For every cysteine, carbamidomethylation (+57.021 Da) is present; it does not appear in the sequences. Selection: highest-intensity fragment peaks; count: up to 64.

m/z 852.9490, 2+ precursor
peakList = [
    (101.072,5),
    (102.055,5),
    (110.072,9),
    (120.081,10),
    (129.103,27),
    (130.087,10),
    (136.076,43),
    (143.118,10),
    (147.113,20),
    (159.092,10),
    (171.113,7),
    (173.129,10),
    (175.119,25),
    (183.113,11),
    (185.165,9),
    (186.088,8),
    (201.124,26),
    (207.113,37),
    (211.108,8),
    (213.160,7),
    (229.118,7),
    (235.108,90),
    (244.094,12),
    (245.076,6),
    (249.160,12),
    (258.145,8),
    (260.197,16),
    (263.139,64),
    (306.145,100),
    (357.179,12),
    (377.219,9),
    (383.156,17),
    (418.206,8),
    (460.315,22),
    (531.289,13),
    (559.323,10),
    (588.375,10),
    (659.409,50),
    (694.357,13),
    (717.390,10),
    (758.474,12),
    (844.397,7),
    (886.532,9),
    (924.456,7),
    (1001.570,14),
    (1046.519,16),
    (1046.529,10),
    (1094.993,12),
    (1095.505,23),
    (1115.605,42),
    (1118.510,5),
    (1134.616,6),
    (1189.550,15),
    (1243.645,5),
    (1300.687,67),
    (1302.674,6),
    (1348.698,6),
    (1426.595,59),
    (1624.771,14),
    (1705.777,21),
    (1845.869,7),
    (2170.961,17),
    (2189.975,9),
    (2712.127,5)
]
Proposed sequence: AYAVGQNDQVAQSLLK
Certainty: 99%
Runners-up: none close
Modifications: none | Molecular formula: C74H121N21O25 | Error: -0.5 ppm | Share of listed intensity explained: 56% | Bonds covered: 12 of 15 | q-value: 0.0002 | Organism: Trypanosoma brucei | Measured neutral mass: 1703.883 Da | Order taken from the database: A1-Y2, G5-Q6, S13-L14
Peak labels: 306.145 -> b(3), 235.108 -> b(2), 1300.687 -> y(12), 659.409 -> y(6), 136.076 -> imm Y, 1115.605 -> y(10), 207.113 -> a(2), 129.103 -> y(1)-H2O, 201.124 -> int(SL), 460.315 -> y(4), 147.113 -> y(1), 260.197 -> y(2), 1001.570 -> y(9), 758.474 -> y(7), 244.094 -> int(DQ), 183.113 -> int(SL-H2O), 143.118 -> int(AV-CO), 130.087 -> y(1)-NH3, 588.375 -> y(5), 173.129 -> int(SL-CO), 886.532 -> y(8), 186.088 -> int(GQ), 171.113 -> int(AV), 101.072 -> imm Q

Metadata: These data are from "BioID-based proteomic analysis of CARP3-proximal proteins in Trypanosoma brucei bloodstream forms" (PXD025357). Sample: Trypanosoma brucei. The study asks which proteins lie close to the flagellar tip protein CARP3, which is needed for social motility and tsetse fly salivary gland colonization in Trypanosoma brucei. Experimental condition: material: cells; time: bloodstream form. The protein sample was treated with trypsin for digestion. The experiment used Q Exactive as its mass spectrometer. Fragment peaks have been charge-reduced to 1+ wherever their charge could be determined.